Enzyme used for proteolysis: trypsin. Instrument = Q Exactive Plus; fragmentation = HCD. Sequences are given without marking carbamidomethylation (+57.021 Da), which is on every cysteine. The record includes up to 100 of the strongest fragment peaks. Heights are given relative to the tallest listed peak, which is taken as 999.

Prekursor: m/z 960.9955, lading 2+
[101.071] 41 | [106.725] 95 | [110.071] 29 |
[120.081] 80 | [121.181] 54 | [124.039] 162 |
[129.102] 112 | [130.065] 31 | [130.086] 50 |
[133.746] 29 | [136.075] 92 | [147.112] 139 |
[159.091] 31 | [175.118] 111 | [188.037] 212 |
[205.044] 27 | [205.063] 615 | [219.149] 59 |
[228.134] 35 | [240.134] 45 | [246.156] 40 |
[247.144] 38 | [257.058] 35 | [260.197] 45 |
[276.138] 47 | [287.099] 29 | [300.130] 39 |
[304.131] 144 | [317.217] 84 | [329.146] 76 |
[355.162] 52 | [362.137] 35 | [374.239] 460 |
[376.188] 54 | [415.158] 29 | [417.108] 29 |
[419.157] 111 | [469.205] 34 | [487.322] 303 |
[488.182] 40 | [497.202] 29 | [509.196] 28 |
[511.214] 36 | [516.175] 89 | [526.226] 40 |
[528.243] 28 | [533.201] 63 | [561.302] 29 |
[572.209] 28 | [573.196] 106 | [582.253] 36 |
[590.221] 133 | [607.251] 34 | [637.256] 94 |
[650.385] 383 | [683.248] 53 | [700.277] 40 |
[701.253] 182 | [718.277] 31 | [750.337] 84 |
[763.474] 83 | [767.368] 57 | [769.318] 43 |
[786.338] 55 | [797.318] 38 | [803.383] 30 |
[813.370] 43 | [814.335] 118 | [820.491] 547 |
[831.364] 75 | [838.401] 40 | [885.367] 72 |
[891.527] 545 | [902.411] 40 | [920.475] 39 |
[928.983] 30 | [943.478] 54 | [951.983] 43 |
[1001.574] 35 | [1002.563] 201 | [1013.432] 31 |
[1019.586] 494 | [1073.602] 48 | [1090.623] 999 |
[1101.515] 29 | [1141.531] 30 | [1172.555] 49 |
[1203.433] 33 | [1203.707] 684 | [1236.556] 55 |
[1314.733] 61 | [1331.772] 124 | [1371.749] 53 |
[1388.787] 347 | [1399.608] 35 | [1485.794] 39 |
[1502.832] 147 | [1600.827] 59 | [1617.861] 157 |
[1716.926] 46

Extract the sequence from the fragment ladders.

The 2+ precursor ion, m/z 960.9955, has neutral mass 1919.976 Da.

y-ion series, C-terminus onward, starting at 19.018 (water plus a proton):
y1 147.112: +128.094 = K
y2 260.197: +113.085 = L/I
y3 317.217: +57.020 = G
y4 374.239: +57.022 = G
y5 487.322: +113.083 = L/I
y6 650.385: +163.063 = Y
y7 763.474: +113.089 = L/I
y8 820.491: +57.017 = G
y9 891.527: +71.036 = A
y10 1019.586: +128.059 = Q
y11 1090.623: +71.037 = A
y12 1203.707: +113.084 = L/I
y13 1331.772: +128.065 = Q
y14 1388.787: +57.015 = G
y15 1502.832: +114.045 = N
y16 1617.861: +115.029 = D
y17 1716.926: +99.065 = V
The whole peptide (MH+) lies 204.06 above the last y ion, matching a gap, perhaps G + M(+15.99)

In the b series, reading runs from the N-terminus and begins at a proton (1.007):
b2 205.063: +204.056 = a gap, perhaps G + M(+15.99)
b3 304.131: +99.068 = V
b4 419.157: +115.026 = D
b5 533.201: +114.044 = N
b6 590.221: +57.020 = G
b7 718.277: +128.056 = Q
b8 831.364: +113.087 = L/I

Combined: [204.056 Da]VDNGQLAQAGLYLGGLK. These steps give only the mass of each gap. Leu and Ile weigh the same, so both are written L.

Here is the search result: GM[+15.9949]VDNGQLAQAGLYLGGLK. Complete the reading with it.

The gap of 204.056 is GM[+15.9949], calculated 204.057.
Calculated mass 1919.977 Da; observed 1919.976 Da.

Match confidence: confident
Peak identities:
  101.071 imm(Q)
  129.102 y1-18
  130.086 y1-17
  136.075 imm(Y)
  147.112 y1
  205.063 b2
  228.134 internal LGG
  240.134 b3-64
  260.197 y2
  276.138 a3
  287.099 internal DNG
  300.130 internal NGQ
  304.131 b3
  317.217 y3
  329.146 internal VDN
  355.162 b4-64
  362.137 internal M[+15.9949]VD
  374.239 y4
  415.158 internal DNGQ
  419.157 b4
  469.205 b5-64
  487.322 y5
  516.175 b5-17
  526.226 b6-64
  533.201 b5
  572.209 b6-18
  573.196 b6-17
  590.221 b6
  650.385 y6
  700.277 b7-18
  701.253 b7-17
  718.277 b7
  763.474 y7
  767.368 b8-64
  814.335 b8-17
  820.491 y8
  831.364 b8
  838.401 b9-64
  885.367 b9-17
  891.527 y9
  951.983 p-18(2+)
  1002.563 y10-17
  1013.432 b10-17
  1019.586 y10
  1073.602 y11-17
  1090.623 y11
  1203.707 y12
  1314.733 y13-17
  1331.772 y13
  1371.749 y14-17
  1388.787 y14
  1485.794 y15-17
  1502.832 y15
  1600.827 y16-17
  1617.861 y16
  1716.926 y17